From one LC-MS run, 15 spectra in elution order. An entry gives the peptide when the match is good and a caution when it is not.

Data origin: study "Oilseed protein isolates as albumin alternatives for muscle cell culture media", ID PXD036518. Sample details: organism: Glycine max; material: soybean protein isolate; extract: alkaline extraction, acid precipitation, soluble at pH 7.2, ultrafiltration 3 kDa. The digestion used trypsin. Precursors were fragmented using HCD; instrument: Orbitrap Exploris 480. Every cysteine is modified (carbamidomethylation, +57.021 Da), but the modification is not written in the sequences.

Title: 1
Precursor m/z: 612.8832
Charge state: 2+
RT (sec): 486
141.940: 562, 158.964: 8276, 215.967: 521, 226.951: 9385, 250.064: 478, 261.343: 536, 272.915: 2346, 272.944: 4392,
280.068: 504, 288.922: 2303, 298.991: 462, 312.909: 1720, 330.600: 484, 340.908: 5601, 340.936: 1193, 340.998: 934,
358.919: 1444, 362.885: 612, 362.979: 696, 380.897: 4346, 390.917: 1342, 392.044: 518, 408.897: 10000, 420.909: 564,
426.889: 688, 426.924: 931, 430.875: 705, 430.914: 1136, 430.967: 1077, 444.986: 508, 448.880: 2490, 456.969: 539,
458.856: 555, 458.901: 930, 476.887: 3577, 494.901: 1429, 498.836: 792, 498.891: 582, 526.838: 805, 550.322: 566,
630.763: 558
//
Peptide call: no reliable match

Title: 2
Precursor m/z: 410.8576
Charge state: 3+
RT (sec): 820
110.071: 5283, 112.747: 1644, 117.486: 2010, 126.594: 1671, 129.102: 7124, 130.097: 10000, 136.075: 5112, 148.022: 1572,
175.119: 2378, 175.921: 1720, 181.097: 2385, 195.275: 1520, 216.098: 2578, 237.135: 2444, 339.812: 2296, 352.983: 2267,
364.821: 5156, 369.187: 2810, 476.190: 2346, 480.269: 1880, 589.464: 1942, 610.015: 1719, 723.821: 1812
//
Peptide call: no peptide assigned

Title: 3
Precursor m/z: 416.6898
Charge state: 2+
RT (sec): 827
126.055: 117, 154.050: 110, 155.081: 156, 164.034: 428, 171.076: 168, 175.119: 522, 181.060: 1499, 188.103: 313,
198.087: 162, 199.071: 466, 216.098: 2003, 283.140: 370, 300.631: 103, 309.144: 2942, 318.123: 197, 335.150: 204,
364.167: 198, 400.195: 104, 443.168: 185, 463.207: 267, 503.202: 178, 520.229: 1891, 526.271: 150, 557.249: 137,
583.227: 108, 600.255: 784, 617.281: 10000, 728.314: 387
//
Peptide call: SQPGQCR
Conf.: 0.90
Assigned peaks: 155.081 = internal PG; 175.119 = y1; 188.103 = a2; 198.087 = b2-H2O; 199.071 = b2-NH3; 216.098 = b2; 283.140 = internal QPG; 300.631 = y5-NH3++; 309.144 = y5++; 318.123 = y2-NH3; 335.150 = y2; 443.168 = internal PGQC; 463.207 = y3; 503.202 = y4-NH3; 520.229 = y4; 600.255 = y5-NH3; 617.281 = y5; 728.314 = y6-NH3

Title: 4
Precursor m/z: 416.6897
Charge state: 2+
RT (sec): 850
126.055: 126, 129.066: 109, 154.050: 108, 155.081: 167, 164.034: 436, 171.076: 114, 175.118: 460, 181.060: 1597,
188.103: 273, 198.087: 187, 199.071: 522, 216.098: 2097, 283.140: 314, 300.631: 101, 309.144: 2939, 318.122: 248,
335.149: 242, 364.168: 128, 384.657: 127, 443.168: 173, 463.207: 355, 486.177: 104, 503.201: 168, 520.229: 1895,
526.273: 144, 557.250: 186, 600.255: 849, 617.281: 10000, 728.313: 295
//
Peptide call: SQPGQCR
Conf.: 0.95
Assigned peaks: 155.081 = internal PG; 175.118 = y1; 188.103 = a2; 198.087 = b2-H2O; 199.071 = b2-NH3; 216.098 = b2; 283.140 = internal QPG; 300.631 = y5-NH3++; 309.144 = y5++; 318.122 = y2-NH3; 335.149 = y2; 443.168 = internal PGQC; 463.207 = y3; 503.201 = y4-NH3; 520.229 = y4; 600.255 = y5-NH3; 617.281 = y5; 728.313 = y6-NH3

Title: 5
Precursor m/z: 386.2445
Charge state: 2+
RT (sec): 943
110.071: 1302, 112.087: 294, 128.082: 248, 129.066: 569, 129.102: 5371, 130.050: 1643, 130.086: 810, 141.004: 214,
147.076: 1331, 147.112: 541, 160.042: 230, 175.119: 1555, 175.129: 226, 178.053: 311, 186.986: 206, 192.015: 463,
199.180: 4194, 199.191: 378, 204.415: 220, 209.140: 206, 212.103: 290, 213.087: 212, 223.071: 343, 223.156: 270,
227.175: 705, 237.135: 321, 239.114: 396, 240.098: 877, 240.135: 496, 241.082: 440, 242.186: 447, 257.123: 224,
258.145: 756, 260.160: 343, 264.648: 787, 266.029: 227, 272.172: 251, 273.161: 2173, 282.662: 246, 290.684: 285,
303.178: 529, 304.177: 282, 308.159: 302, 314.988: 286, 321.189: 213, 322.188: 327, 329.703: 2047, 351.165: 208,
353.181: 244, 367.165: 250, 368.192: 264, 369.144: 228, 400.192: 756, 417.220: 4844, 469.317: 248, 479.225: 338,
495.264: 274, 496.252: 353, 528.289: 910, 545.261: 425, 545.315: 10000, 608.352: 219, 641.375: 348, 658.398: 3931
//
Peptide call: IIKGGQR
Conf.: 0.80
Assigned peaks: 112.087 = imm(R-NH3); 175.119 = y1; 199.180 = a2; 227.175 = b2; 242.186 = internal IK; 264.648 = y5-NH3++; 273.161 = y5++; 303.178 = y2; 321.189 = y6-NH3++; 329.703 = y6++; 400.192 = y4-NH3; 417.220 = y4; 469.317 = b5; 528.289 = y5-NH3; 545.315 = y5; 641.375 = y6-NH3; 658.398 = y6

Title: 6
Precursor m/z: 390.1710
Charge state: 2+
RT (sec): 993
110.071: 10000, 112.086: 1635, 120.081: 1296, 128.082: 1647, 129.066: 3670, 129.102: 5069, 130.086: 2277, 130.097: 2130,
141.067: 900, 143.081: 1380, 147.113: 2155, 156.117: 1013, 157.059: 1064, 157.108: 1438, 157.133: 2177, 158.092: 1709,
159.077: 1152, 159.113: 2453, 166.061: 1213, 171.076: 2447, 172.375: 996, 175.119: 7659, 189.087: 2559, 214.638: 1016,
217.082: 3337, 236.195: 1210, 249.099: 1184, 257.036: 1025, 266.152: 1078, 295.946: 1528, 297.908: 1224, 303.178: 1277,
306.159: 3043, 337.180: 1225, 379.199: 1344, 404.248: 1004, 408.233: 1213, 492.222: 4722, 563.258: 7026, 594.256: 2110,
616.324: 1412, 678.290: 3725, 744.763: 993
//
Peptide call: TDAGEMR
Conf.: 0.85
Assigned peaks: 112.086 = imm(R-NH3); 157.108 = y1-H2O; 158.092 = y1-NH3; 175.119 = y1; 189.087 = a2; 217.082 = b2; 306.159 = y2; 492.222 = y4; 563.258 = y5; 678.290 = y6

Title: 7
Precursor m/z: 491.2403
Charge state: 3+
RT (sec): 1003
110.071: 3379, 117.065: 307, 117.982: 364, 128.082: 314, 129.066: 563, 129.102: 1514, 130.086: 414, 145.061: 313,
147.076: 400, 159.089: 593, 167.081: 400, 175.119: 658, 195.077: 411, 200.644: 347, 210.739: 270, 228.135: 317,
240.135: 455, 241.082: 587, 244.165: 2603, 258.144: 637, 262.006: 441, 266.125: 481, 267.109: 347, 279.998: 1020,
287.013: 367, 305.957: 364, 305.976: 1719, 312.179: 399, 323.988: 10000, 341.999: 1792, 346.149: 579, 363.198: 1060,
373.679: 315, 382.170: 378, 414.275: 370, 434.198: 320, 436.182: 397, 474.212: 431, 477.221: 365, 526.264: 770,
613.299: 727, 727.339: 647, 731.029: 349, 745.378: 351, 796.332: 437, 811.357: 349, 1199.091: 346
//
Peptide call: KEPSTTTNSYSTR
Conf.: 0.90
Assigned peaks: 175.119 = y1; 240.135 = b2-H2O; 258.144 = b2; 363.198 = y3; 526.264 = y4; 613.299 = y5; 727.339 = y6; 745.378 = b7; 811.357 = y7-NH3

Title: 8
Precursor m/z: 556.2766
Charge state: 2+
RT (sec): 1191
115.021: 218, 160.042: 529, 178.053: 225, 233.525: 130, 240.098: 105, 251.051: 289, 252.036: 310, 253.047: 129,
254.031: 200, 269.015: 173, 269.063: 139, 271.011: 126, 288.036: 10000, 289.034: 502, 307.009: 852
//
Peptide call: unknown

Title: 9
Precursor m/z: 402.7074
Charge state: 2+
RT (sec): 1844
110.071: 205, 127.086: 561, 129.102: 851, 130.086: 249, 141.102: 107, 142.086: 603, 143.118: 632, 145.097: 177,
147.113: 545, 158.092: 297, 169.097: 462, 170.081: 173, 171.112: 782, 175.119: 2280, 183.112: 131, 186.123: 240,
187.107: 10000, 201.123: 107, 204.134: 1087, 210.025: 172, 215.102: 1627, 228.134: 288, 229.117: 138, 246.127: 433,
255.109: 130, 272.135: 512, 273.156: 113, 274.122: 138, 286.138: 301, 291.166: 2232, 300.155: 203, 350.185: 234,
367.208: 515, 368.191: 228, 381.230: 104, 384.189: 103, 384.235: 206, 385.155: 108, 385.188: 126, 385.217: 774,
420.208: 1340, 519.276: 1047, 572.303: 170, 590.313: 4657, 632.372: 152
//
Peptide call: DVAVESGK
Conf.: 0.98
Assigned peaks: 129.102 = y1-H2O; 130.086 = y1-NH3; 143.118 = internal VA-CO; 147.113 = y1; 171.112 = internal VA; 186.123 = y2-H2O; 187.107 = a2; 201.123 = internal VE-CO; 204.134 = y2; 215.102 = b2; 229.117 = internal VE; 273.156 = y3-H2O; 286.138 = b3; 291.166 = y3; 300.155 = internal AVE; 420.208 = y4; 519.276 = y5; 572.303 = y6-H2O; 590.313 = y6

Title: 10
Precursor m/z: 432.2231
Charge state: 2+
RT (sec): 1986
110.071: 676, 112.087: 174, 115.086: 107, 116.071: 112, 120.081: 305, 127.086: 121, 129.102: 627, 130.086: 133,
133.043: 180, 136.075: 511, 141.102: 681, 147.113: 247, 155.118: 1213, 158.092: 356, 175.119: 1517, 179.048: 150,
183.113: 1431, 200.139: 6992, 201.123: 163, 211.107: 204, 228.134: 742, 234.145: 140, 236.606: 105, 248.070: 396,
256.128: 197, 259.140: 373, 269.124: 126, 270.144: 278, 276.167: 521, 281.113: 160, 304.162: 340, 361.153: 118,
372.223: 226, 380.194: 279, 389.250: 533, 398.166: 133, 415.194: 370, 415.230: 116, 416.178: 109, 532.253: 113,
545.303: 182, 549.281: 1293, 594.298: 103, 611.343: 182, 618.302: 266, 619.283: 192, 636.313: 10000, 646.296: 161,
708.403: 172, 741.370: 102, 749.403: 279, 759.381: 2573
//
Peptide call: NISCLTR
Conf.: 0.98
Assigned peaks: 112.087 = imm(R-NH3); 133.043 = imm(C(cam)); 158.092 = y1-NH3; 175.119 = y1; 183.113 = internal IS-H2O; 200.139 = a2; 201.123 = internal IS; 211.107 = b2-NH3; 228.134 = b2; 248.070 = internal SC; 259.140 = y2-NH3; 276.167 = y2; 361.153 = internal ISC; 372.223 = y3-NH3; 389.250 = y3; 532.253 = y4-NH3; 549.281 = y4; 618.302 = y5-H2O; 619.283 = y5-NH3; 636.313 = y5; 749.403 = y6

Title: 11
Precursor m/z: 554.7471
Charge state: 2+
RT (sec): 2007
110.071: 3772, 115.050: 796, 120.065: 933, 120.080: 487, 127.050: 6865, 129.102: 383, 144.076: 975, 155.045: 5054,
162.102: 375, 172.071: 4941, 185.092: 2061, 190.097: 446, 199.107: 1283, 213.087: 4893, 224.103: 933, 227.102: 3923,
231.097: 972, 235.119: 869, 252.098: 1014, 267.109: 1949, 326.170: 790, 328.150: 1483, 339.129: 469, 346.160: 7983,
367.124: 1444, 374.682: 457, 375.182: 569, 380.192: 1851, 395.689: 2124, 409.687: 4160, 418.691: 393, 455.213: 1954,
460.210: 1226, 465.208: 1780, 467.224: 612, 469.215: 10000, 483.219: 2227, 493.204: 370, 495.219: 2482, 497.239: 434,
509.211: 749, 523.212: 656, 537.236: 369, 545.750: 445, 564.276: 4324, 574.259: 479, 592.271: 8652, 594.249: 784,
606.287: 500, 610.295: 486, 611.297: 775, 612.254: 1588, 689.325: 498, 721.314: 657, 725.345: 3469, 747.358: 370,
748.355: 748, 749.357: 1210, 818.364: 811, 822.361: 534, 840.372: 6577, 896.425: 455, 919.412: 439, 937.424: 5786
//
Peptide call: no peptide assigned

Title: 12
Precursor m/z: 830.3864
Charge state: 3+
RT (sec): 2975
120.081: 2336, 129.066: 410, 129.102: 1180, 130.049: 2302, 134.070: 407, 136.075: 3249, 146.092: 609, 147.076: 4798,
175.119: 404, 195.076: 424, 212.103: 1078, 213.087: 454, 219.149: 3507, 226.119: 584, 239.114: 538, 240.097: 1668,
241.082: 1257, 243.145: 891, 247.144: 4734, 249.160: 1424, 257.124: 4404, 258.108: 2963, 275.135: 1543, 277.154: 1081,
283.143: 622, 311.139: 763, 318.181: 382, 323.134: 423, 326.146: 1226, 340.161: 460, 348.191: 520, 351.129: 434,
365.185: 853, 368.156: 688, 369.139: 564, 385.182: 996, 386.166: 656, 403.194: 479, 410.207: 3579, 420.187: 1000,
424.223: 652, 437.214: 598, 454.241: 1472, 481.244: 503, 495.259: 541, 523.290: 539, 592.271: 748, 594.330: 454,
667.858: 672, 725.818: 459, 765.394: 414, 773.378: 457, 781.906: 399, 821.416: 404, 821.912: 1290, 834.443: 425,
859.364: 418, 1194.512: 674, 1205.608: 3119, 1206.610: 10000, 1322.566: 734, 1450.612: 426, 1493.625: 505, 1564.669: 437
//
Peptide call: unidentified

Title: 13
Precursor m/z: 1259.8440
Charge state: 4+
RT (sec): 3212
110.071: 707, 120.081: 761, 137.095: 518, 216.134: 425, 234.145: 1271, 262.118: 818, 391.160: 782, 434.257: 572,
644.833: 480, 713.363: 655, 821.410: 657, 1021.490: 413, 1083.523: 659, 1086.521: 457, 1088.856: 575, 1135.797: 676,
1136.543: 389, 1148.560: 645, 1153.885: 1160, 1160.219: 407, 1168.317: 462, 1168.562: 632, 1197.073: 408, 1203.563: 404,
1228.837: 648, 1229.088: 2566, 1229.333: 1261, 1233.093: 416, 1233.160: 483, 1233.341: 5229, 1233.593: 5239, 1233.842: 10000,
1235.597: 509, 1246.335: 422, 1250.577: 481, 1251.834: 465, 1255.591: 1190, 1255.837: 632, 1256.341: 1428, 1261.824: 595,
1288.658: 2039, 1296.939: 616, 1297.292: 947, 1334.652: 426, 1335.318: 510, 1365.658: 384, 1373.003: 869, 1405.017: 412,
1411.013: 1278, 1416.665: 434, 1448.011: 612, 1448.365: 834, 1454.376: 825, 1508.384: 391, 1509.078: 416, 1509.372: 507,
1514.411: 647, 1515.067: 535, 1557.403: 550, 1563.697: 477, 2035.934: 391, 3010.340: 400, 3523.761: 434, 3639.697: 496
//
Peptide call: no confident match

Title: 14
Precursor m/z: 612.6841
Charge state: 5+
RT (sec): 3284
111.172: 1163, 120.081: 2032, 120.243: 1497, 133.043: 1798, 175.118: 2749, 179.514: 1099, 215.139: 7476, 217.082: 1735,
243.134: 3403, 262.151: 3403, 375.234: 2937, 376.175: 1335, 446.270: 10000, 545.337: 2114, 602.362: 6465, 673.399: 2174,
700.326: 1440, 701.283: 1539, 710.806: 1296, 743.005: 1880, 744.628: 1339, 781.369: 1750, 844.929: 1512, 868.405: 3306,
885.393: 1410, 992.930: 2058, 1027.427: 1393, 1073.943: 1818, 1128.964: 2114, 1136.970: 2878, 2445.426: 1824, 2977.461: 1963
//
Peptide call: none found

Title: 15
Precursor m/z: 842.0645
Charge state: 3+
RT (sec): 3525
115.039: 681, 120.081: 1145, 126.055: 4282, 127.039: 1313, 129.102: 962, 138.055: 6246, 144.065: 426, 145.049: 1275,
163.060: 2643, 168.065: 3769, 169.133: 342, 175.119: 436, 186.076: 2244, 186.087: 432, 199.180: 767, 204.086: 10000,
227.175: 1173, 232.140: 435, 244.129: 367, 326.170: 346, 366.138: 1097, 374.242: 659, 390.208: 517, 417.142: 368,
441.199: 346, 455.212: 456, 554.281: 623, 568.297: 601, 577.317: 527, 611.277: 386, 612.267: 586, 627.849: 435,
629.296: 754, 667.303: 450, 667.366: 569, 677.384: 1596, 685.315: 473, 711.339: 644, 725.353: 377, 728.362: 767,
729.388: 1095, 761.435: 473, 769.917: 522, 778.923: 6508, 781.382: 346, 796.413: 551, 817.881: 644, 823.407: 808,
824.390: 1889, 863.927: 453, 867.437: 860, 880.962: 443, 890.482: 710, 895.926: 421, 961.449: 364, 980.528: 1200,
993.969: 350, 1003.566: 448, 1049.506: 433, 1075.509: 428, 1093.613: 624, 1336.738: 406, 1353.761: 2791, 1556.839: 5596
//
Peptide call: unknown